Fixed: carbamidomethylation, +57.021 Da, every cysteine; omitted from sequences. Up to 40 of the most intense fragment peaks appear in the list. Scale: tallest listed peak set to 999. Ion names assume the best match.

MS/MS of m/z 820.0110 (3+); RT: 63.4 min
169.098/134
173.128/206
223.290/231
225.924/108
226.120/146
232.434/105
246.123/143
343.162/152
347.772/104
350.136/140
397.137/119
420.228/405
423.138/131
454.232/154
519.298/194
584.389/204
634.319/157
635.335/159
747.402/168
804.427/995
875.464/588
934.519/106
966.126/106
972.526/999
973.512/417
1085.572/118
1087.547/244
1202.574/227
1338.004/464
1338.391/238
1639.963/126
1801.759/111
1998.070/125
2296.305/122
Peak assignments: 169.098 -> int. PA, 226.120 -> int. PAG, 350.136 -> int. FDS, 420.228 -> y3, 454.232 -> int. PAGLD, 519.298 -> y4, 634.319 -> y5, 747.402 -> y6, 804.427 -> y7, 875.464 -> y8, 972.526 -> y9, 1087.547 -> y10, 1202.574 -> y11
Likeliest peptide: EDCTQCFDSIDDPAGLDVCLK
Chance of being right: 90%
Modified residues: only the fixed ones; Molecular formula: C100H156N26O40S3; Backbone bonds with an ion: 9 of 20; Protein: Ubiquitin carboxyl-terminal hydrolase (SMACR_09023, A0A8S8ZXH7); Residues: 23-43; Measured neutral mass: 2457.011 Da; Order taken from the database: E1-I10, C19-K21

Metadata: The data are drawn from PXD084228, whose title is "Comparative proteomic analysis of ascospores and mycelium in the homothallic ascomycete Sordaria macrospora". Species of origin: Sordaria macrospora. Conditions of this sample: genotype: wild type; medium: SWG medium. Proteins were digested with trypsin. The spectra come from Q Exactive HF, and fragmentation was by HCD.